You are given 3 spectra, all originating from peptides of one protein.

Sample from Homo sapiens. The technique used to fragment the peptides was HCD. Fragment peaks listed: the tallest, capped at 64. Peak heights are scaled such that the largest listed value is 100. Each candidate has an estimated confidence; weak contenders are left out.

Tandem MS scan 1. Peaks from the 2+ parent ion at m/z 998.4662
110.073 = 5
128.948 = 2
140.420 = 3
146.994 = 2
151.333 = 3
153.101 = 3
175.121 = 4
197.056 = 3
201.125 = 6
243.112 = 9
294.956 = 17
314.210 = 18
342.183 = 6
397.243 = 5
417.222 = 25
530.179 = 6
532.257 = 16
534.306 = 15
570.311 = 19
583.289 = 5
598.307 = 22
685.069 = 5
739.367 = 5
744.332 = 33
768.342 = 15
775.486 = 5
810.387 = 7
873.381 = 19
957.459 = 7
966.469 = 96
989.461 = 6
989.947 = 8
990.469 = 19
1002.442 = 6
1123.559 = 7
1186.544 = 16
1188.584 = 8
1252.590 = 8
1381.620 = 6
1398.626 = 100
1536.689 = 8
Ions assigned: 175.121 (y1+), 417.222 (y3+), 532.257 (y4+), 744.332 (y6+), 873.381 (y7+), 1186.544 (y10+), 1398.626 (y12+), 768.342 (y13++), 201.125 (b2+), 314.210 (b3+), 598.307 (b5+), 810.387 (b7+), 1123.559 (b10+), 1252.590 (b11+), 1381.620 (y12-NH3+), 534.306 (b5-CH4SO+), 570.311 (a5+), 966.469 (prec-CH4SO++), 989.461 (prec-H2O++), 989.947 (prec-NH3++), 243.112 (int. QN), 110.073 (imm(H))
Leading candidate: SLLM(ox)HPDALEEPDDQNR
Probability correct: 0.99

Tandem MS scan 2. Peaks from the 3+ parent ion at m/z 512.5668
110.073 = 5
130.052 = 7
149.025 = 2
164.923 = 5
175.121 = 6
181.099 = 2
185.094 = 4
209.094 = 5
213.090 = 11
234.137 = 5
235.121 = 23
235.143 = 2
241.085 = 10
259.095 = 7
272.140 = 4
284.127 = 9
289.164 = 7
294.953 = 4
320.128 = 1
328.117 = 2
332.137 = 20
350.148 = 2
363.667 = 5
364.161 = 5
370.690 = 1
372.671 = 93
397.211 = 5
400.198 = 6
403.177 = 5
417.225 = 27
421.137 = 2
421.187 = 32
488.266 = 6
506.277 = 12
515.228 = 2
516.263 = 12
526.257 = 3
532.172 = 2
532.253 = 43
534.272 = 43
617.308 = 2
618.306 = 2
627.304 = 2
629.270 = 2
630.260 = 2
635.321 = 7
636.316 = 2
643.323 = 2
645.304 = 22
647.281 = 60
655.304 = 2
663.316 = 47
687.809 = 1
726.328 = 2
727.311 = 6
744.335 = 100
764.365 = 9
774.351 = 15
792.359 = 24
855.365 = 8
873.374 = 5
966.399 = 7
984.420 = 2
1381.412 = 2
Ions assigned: 175.121 (y1+), 289.164 (y2+), 417.225 (y3+), 532.253 (y4+), 647.281 (y5+), 744.335 (y6+), 372.671 (y6++), 873.374 (y7+), 235.121 (b2+), 350.148 (b3+), 421.187 (b4+), 534.272 (b5+), 663.316 (b6+), 792.359 (b7+), 272.140 (y2-NH3+), 400.198 (y3-NH3+), 515.228 (y4-NH3+), 629.270 (y5-H2O+), 630.260 (y5-NH3+), 726.328 (y6-H2O+), 727.311 (y6-NH3+), 363.667 (y6-H2O++), 364.161 (y6-NH3++), 855.365 (y7-H2O+), 984.420 (y8-H2O+), 332.137 (b3-H2O+), 403.177 (b4-H2O+), 516.263 (b5-H2O+), 645.304 (b6-H2O+), 774.351 (b7-H2O+), 506.277 (a5+), 635.321 (a6+), 764.365 (a7+), 185.094 (int. PD-CO), 213.090 (int. PD), 241.085 (int. EE-H2O), 259.095 (int. EE), 284.127 (int. PDA), 328.117 (int. PDD), 397.211 (int. PDAL), 526.257 (int. PDALE), 655.304 (int. PDALEE), 110.073 (imm(H))
Leading candidate: HPDALEEPDDQNR
Probability correct: 0.99

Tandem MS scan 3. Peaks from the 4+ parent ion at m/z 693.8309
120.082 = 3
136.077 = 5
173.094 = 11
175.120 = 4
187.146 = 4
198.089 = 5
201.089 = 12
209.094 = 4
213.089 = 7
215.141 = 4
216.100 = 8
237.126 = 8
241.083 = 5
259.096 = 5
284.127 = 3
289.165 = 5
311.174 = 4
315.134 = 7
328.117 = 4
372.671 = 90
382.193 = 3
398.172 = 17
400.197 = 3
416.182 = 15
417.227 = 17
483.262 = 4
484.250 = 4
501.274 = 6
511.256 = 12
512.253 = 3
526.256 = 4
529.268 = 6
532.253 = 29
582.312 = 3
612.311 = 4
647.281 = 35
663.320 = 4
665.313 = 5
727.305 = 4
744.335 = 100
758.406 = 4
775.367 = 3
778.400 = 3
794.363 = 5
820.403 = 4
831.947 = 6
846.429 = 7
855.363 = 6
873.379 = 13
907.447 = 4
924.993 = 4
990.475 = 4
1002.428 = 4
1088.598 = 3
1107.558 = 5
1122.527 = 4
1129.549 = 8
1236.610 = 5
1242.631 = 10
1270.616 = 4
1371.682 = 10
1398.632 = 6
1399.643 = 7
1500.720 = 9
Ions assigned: 175.120 (y1+), 289.165 (y2+), 417.227 (y3+), 532.253 (y4+), 647.281 (y5+), 744.335 (y6+), 372.671 (y6++), 873.379 (y7+), 1002.428 (y8+), 1398.632 (y12+), 990.475 (y17++), 1122.527 (y19++), 201.089 (b2+), 315.134 (b3+), 416.182 (b4+), 529.268 (b5+), 400.197 (y3-NH3+), 727.305 (y6-NH3+), 855.363 (y7-H2O+), 398.172 (b4-H2O+), 511.256 (b5-H2O+), 612.311 (b6-H2O+), 775.367 (b7-H2O+), 820.403 (b15-H2O++), 173.094 (a2+), 501.274 (a5+), 187.146 (int. TI-CO), 198.089 (int. NT-H2O), 213.089 (int. PD), 215.141 (int. TI), 216.100 (int. NT), 241.083 (int. EE-H2O), 259.096 (int. EE), 284.127 (int. PDA), 328.117 (int. PDD), 382.193 (int. LMH), 526.256 (int. PDALE), 136.077 (imm(Y)), 1399.643 (y12+ isotope)
Leading candidate: AENTITYSLLMHPDALEEPDDQNR
Probability correct: 0.99

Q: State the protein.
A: Low affinity immunoglobulin gamma Fc region receptor II-b (FCGR2B, P31994).

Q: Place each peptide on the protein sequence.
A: AENTITYSLLMHPDALEEPDDQNR (286-309), SLLMHPDALEEPDDQNR (293-309), HPDALEEPDDQNR (297-309).

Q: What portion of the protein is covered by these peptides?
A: 24/310 residues (8%).